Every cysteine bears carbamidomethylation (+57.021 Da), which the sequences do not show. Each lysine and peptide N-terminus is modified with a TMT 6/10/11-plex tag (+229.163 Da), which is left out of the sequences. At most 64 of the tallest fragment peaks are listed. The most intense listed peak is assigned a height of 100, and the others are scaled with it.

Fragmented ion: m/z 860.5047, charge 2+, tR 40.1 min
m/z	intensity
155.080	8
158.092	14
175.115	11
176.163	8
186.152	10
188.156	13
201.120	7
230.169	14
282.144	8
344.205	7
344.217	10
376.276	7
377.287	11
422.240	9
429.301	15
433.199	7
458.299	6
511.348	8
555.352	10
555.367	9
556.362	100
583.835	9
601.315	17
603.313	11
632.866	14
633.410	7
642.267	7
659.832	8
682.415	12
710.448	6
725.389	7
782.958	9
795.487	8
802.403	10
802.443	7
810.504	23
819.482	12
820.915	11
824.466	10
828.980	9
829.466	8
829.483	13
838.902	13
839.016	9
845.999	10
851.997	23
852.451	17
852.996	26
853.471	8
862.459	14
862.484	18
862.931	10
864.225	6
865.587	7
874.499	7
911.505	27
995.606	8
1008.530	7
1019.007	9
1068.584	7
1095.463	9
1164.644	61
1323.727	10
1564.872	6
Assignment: NLVPGVSVYGEK [99%]
Modified residues: only the fixed ones
Elemental formula: C73[13C]8H132N16[15N]2O22
Calculated mass: 1718.9973 Da
Error: -1.4 ppm
Matched intensity: 36%
Protein match: rRNA 2'-O-methyltransferase fibrillarin (HaLaN_04892, A0A699Z2U3)
Protein positions: 76-87
Precursor neutral mass: 1718.995 Da
Order not fixed by the main ion series: L2-V3, P4-G5, Y9-E11
Peaks accounted for:
155.080	8	unassigned
158.092	14	unassigned
175.115	11	unassigned
176.163	8	unassigned
186.152	10	unassigned
188.156	13	unassigned
201.120	7	unassigned
230.169	14	intact tag
282.144	8	unassigned
344.205	7	unassigned
344.217	10	b1+
376.276	7	y1+
377.287	11	unassigned
422.240	9	unassigned
429.301	15	a2+
433.199	7	unassigned
458.299	6	unassigned
511.348	8	unassigned
555.352	10	unassigned
555.367	9	unassigned
556.362	100	b3+
583.835	9	unassigned
601.315	17	unassigned
603.313	11	internal PGVSVY
632.866	14	unassigned
633.410	7	unassigned
642.267	7	unassigned
659.832	8	unassigned
682.415	12	unassigned
710.448	6	b5+
725.389	7	y4+
782.958	9	unassigned
795.487	8	unassigned
802.403	10	unassigned
802.443	7	unassigned
810.504	23	unassigned
819.482	12	unassigned
820.915	11	unassigned
824.466	10	y5+
828.980	9	unassigned
829.466	8	unassigned
829.483	13	unassigned
838.902	13	unassigned
839.016	9	unassigned
845.999	10	unassigned
851.997	23	p-NH3++
852.451	17	unassigned
852.996	26	unassigned
853.471	8	unassigned
862.459	14	unassigned
862.484	18	unassigned
862.931	10	unassigned
864.225	6	unassigned
865.587	7	unassigned
874.499	7	unassigned
911.505	27	y6+
995.606	8	b8+
1008.530	7	unassigned
1019.007	9	unassigned
1068.584	7	unassigned
1095.463	9	unassigned
1164.644	61	y9+
1323.727	10	unassigned
1564.872	6	unassigned

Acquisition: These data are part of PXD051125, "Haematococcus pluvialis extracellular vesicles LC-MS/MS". Sample conditions: organism: Haematococcus pluvialis; material: extracellular vesicles from culture medium; treatment: high light (350 µmol/m2/s) and sodium acetate (45 mM) stress; extract: exosome protein extraction kit, tryptic peptides; method: TMT labelling, HPLC fractionation, LC-MS/MS. Peptides were generated by digestion with trypsin.